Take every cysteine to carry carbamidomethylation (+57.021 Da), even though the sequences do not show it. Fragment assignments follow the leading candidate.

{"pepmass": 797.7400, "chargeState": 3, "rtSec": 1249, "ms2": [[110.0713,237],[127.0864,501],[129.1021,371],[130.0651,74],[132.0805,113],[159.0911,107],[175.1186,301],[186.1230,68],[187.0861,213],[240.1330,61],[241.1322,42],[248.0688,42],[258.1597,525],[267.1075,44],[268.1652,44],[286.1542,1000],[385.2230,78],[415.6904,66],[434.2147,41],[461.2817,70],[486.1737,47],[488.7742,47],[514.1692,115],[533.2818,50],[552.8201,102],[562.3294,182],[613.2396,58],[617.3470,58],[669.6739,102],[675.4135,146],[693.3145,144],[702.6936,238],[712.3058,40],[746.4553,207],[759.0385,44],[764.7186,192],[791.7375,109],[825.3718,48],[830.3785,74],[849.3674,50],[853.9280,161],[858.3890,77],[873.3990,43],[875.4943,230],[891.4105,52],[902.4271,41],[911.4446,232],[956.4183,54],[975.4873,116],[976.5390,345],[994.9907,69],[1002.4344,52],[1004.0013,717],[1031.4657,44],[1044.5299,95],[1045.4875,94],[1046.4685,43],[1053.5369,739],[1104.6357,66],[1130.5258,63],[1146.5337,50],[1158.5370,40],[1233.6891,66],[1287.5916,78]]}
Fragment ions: 159.0911 = imm(W), 175.1186 = y1, 186.1230 = internal-GK, 258.1597 = a2, 286.1542 = b2, 385.2230 = b3, 461.2817 = y4, 488.7742 = y9^2, 552.8201 = y10^2, 562.3294 = y5, 617.3470 = y11^2, 669.6739 = y18^3, 675.4135 = y6, 702.6936 = y19^3, 746.4553 = y7, 764.7186 = y20^3, 791.7375 = prec-18^3, 853.9280 = y15^2, 875.4943 = y8, 911.4446 = y16^2, 975.4873 = y17^2, 976.5390 = y9, 994.9907 = y18-18^2, 1004.0013 = y18^2, 1044.5299 = y19-18^2, 1053.5369 = y19^2, 1104.6357 = y10, 1158.5370 = b10, 1233.6891 = y11, 1287.5916 = b11
Best hit: VWVGKDSQEEEKTEALTSAKR
Chance of being right: 99%
Modified residues: none; Share of listed intensity explained: 67%; From protein: Gelsolin (GSN, P06396); Residues the ladder does not order: S7-E10, S18-K20

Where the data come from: Taxon: Homo sapiens. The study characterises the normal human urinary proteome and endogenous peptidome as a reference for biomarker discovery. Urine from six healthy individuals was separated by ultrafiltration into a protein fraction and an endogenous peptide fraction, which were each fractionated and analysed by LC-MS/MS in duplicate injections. Fragmentation used: HCD.